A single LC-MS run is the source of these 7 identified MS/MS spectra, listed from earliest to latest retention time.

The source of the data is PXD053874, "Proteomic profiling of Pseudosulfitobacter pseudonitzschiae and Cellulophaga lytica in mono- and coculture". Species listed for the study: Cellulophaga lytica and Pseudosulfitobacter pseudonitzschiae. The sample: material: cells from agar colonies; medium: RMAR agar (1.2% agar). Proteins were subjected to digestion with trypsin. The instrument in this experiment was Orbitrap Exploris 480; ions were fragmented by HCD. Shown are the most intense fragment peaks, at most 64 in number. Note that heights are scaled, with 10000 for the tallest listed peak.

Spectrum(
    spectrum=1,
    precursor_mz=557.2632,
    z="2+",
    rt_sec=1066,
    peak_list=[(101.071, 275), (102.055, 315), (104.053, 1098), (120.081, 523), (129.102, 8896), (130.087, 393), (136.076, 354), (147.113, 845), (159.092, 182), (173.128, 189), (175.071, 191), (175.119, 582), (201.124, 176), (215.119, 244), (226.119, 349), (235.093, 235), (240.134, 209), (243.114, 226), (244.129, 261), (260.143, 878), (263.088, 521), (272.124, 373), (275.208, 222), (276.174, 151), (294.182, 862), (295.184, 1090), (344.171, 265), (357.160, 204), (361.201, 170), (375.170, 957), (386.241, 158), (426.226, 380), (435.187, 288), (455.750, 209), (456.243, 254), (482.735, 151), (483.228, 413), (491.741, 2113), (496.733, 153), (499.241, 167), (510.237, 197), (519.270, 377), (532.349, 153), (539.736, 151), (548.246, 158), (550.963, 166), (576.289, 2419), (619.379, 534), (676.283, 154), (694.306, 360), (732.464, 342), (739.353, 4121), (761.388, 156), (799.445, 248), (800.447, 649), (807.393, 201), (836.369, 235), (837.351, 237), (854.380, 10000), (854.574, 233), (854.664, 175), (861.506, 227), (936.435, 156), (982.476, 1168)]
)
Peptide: MKDYGSAWR
Posterior probability: 0.99
Bond coverage: 7 of 8; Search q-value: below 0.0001; Order not fixed by the main ion series: S6-A7
Peak identities: immonium M 104.053, immonium Y 136.076, immonium W 159.092, y(1) 175.119, b(2)-NH3 243.114, internal KD 244.129, b(2) 260.143, y(2)-NH3 344.171, b(3)-H2O 357.160, y(2) 361.201, b(3) 375.170, y(8)-H2O++ 482.735, y(8)-NH3++ 483.228, y(8)++ 491.741, y(4) 519.270, y(5) 576.289, y(6) 739.353, y(7)-H2O 836.369, y(7)-NH3 837.351, y(7) 854.380, y(8) 982.476

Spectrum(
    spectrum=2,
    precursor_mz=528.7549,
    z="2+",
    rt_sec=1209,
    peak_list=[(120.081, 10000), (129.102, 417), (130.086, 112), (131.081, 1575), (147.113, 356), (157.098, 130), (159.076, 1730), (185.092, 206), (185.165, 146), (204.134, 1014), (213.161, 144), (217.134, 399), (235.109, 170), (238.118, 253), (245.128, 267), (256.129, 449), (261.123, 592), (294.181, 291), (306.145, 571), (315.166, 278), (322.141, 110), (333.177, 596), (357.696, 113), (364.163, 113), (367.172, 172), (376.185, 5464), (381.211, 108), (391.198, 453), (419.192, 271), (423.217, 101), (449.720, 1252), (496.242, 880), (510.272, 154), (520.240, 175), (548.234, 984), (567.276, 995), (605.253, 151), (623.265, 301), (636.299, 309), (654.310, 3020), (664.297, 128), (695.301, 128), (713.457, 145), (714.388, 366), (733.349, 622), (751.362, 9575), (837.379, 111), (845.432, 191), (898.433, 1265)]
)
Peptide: SAFPSAYEGK
Posterior probability: 0.99
Bond coverage: 8 of 9; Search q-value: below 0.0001; Order not fixed by the main ion series: S1-A2
Peak identities: immonium F 120.081, y(1)-H2O 129.102, y(1)-NH3 130.086, a(2) 131.081, y(1) 147.113, internal PS-CO 157.098, b(2) 159.076, internal PS 185.092, y(2) 204.134, internal FP-CO 217.134, internal AY 235.109, internal PSA-H2O 238.118, internal FP 245.128, internal PSA 256.129, b(3) 306.145, y(3)-H2O 315.166, internal SAY 322.141, y(3) 333.177, y(7)++ 376.185, internal PSAY 419.192, y(8)++ 449.720, y(4) 496.242, precursor-NH3++ 520.240, internal PSAYE 548.234, y(5) 567.276, internal PSAYEG 605.253, y(6)-H2O 636.299, y(6) 654.310, y(7)-H2O 733.349, y(7) 751.362, y(8) 898.433

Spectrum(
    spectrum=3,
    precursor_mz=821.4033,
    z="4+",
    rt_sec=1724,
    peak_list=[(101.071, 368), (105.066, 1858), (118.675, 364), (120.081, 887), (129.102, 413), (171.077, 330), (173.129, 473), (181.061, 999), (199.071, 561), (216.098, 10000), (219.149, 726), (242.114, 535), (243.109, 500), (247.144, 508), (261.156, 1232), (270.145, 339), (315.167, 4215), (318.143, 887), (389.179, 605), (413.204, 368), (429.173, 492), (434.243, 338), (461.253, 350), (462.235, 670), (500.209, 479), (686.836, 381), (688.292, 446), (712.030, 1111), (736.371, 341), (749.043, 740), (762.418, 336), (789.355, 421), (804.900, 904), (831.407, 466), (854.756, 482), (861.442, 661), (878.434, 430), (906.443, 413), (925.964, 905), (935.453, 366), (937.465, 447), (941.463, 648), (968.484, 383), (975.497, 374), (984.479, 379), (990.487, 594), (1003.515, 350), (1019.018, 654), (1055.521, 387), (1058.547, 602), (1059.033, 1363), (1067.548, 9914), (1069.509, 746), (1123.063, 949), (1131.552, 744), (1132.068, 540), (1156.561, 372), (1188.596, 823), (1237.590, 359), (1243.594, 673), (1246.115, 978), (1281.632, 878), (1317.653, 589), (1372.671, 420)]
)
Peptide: SQVFSTAADNQPSVEIHVLQGERPMANDNK
Posterior probability: 0.99
Bond coverage: 17 of 29; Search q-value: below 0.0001; Order not fixed by the main ion series: S1-Q2, S5-T6, N10-Q11, L19-R23, P24-D28, N29-K30
Peak identities: immonium Q 101.071, immonium F 120.081, y(1)-H2O 129.102, b(2)-NH3 199.071, b(2) 216.098, internal VF-CO 219.149, internal NQ 243.109, internal VF 247.144, y(2) 261.156, b(3) 315.167, internal PSVE 413.204, internal ADNQ 429.173, a(4) 434.243, b(4) 462.235, y(12)++ 686.836, y(19)+++ 712.030, y(13)++ 736.371, y(7) 789.355, y(14)++ 804.900, y(23)+++ 854.756, y(15)++ 861.442, y(24)+++ 878.434, b(17)++ 906.443, y(16)++ 925.964, y(17)++ 975.497, b(19)-H2O++ 1003.515, y(18)++ 1019.018, y(19)-H2O++ 1058.547, y(19)-NH3++ 1059.033, y(19)++ 1067.548, y(20)-NH3++ 1123.063, y(21)++ 1188.596, y(22)-NH3++ 1237.590, y(22)++ 1246.115, y(23)++ 1281.632, y(12) 1372.671

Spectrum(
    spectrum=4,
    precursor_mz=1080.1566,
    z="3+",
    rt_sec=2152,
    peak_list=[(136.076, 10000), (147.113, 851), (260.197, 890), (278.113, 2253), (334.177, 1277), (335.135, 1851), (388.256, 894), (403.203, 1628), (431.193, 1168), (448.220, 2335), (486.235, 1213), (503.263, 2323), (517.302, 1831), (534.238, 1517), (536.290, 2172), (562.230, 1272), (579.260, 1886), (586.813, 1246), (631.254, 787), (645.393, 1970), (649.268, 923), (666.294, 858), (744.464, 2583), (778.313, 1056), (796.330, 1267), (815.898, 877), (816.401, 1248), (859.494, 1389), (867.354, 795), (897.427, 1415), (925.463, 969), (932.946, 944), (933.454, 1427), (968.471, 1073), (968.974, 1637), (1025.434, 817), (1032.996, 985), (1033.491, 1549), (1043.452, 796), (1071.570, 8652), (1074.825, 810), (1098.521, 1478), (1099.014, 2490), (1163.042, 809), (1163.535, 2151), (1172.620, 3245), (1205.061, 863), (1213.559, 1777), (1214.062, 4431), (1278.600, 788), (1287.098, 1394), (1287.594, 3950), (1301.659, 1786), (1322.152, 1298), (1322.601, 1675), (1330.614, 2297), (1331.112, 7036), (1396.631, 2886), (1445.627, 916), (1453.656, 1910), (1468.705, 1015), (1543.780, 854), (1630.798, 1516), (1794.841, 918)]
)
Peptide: LGYNMSFTEMEAAYSNQETPDDVKEQLK
Posterior probability: 0.99
Bond coverage: 23 of 27; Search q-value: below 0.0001; Order not fixed by the main ion series: L1-Y3, N16-Q17, P20-D21
Peak identities: immonium Y 136.076, y(1) 147.113, y(2) 260.197, internal YN 278.113, b(3) 334.177, internal GYN 335.135, y(3) 388.256, b(4)-NH3 431.193, b(4) 448.220, y(4) 517.302, y(9)++ 536.290, b(5)-NH3 562.230, b(5) 579.260, y(10)++ 586.813, y(5) 645.393, b(6)-NH3 649.268, b(6) 666.294, y(6) 744.464, b(7)-NH3 796.330, y(14)++ 815.898, y(14)++ 13C 816.401, y(7) 859.494, y(15)++ 897.427, y(16)++ 932.946, y(16)++ 13C 933.454, y(17)++ 968.471, y(17)++ 13C 968.974, b(9)-H2O 1025.434, y(18)++ 1032.996, y(18)++ 13C 1033.491, b(9) 1043.452, y(9) 1071.570, y(19)++ 1098.521, y(19)++ 13C 1099.014, y(20)++ 1163.042, y(20)++ 13C 1163.535, y(10) 1172.620, y(21)-NH3++ 1205.061, y(21)++ 1213.559, y(21)++ 13C 1214.062, y(22)++ 1287.098, y(22)++ 13C 1287.594, y(11) 1301.659, y(23)++ 1330.614, y(23)++ 13C 1331.112, b(13) 1445.627, y(13) 1543.780, y(14) 1630.798

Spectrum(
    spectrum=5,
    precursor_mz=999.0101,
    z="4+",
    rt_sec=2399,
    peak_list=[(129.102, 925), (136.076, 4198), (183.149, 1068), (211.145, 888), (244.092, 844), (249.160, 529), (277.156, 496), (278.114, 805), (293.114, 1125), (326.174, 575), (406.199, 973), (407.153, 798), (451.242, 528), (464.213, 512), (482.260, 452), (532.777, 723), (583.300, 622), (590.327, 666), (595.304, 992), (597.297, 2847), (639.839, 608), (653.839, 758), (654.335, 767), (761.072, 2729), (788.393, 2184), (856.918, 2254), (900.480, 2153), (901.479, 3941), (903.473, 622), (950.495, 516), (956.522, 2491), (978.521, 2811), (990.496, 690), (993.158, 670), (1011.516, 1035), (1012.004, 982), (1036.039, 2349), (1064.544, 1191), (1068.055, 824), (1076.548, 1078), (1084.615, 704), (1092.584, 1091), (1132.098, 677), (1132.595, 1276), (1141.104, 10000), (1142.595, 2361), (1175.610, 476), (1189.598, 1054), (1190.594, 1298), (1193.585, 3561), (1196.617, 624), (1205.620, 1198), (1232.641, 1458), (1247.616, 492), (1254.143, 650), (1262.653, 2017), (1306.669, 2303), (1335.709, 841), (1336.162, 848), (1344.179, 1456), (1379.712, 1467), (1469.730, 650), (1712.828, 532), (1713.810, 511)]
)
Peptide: YGDKPNIIYEIYNEPLDGVSWNNTLKPYHEAVIK
Posterior probability: 0.90
Bond coverage: 15 of 33; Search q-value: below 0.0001; Order not fixed by the main ion series: Y1-K4, P5-I7, G18-V19, S20-L25, P27-K34
Peak identities: y(1)-H2O 129.102, immonium Y 136.076, internal PL-CO 183.149, internal PL 211.145, internal NE 244.092, internal IY-CO 249.160, internal IY 277.156, internal YN 278.114, internal YE 293.114, internal PLD 326.174, internal IYE 406.199, b(8)++ 451.242, b(4) 464.213, internal PLDGV 482.260, b(9)++ 532.777, b(10)++ 597.297, b(11)++ 653.839, b(11)++ 13C 654.335, y(20)+++ 761.072, b(7) 788.393, b(14)++ 856.918, y(15)++ 900.480, b(8) 901.479, y(8) 956.522, y(17)++ 978.521, y(18)++ 1036.039, b(9) 1064.544, y(9) 1084.615, y(19)++ 1092.584, y(20)-H2O++ 1132.098, y(20)-NH3++ 1132.595, y(20)++ 1141.104, b(10) 1193.585, y(21)-H2O++ 1196.617, y(21)++ 1205.620, y(22)-NH3++ 1254.143, y(22)++ 1262.653, b(11) 1306.669, y(23)++ 1344.179, b(12) 1469.730, b(14) 1712.828

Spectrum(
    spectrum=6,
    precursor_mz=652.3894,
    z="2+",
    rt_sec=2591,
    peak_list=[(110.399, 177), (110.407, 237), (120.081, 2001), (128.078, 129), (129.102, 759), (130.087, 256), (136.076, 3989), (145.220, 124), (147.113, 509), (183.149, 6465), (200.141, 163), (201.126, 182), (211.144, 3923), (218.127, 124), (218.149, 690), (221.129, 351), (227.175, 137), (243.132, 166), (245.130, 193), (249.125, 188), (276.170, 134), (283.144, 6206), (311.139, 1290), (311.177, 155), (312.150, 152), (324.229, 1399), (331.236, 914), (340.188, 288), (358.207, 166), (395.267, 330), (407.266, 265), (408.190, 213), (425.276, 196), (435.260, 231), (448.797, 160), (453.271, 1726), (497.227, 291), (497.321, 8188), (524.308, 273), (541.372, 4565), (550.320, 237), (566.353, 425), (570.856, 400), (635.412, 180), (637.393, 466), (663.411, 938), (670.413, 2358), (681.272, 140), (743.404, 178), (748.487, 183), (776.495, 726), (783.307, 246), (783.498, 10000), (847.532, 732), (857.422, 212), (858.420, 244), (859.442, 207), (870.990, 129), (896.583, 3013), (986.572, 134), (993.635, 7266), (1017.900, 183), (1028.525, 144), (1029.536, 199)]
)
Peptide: YFPIIEPILAK
Posterior probability: 0.99
Bond coverage: 9 of 10; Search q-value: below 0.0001; Order not fixed by the main ion series: P7-I8
Peak identities: immonium F 120.081, y(1)-H2O 129.102, y(1)-NH3 130.087, immonium Y 136.076, y(1) 147.113, internal PI-CO 183.149, y(2)-H2O 200.141, y(2)-NH3 201.126, internal PI 211.144, y(2) 218.149, internal II 227.175, internal IE 243.132, internal FP 245.130, a(2) 283.144, b(2) 311.139, internal PII 324.229, y(3) 331.236, internal IEP 340.188, internal PILA 395.267, b(3) 408.190, y(8)++ 448.797, internal PIIE 453.271, y(9)++ 497.321, y(5) 541.372, internal PIIEP 550.320, y(10)++ 570.856, internal PIIEPI 663.411, y(6) 670.413, y(7) 783.498, y(8) 896.583, y(9) 993.635

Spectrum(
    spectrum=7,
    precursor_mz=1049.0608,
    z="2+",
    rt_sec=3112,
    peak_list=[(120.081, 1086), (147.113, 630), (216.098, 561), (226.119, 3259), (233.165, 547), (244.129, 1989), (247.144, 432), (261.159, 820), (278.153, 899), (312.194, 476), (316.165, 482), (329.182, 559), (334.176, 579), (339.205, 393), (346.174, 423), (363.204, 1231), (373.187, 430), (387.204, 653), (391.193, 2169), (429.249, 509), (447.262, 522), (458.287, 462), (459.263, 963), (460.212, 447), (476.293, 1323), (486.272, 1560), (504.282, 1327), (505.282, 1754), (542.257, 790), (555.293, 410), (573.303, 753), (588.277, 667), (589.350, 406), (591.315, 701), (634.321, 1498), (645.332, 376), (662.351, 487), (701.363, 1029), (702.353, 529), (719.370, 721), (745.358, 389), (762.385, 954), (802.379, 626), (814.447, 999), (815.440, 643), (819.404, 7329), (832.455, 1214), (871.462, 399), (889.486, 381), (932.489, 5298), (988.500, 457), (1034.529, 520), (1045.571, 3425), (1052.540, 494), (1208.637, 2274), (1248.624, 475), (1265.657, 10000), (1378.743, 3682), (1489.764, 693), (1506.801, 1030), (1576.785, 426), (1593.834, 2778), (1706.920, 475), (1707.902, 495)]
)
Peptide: GSVFLSQLGYIIGQENLMK
Posterior probability: 0.99
Bond coverage: 15 of 18; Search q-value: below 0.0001; Order not fixed by the main ion series: G1-V3, N16-L17
Peak identities: immonium F 120.081, y(1) 147.113, internal SQ 216.098, b(3)-H2O 226.119, internal FL-CO 233.165, b(3) 244.129, internal VF 247.144, internal FL 261.159, y(2) 278.153, internal SVF-H2O 316.165, internal LSQ 329.182, internal SVF 334.176, a(4) 363.204, b(4)-H2O 373.187, b(4) 391.193, internal SVFL 447.262, b(5)-H2O 486.272, b(5) 504.282, y(4) 505.282, b(6)-H2O 573.303, b(6) 591.315, y(5) 634.321, b(7)-H2O 701.363, b(7)-NH3 702.353, b(7) 719.370, y(6)-NH3 745.358, y(6) 762.385, y(7)-NH3 802.379, b(8)-H2O 814.447, b(8)-NH3 815.440, y(7) 819.404, b(8) 832.455, b(9)-H2O 871.462, b(9) 889.486, y(8) 932.489, b(10)-H2O 1034.529, y(9) 1045.571, b(10) 1052.540, y(10) 1208.637, y(11)-NH3 1248.624, y(11) 1265.657, y(12) 1378.743, y(13)-NH3 1489.764, y(13) 1506.801, y(14)-NH3 1576.785, y(14) 1593.834, y(15) 1706.920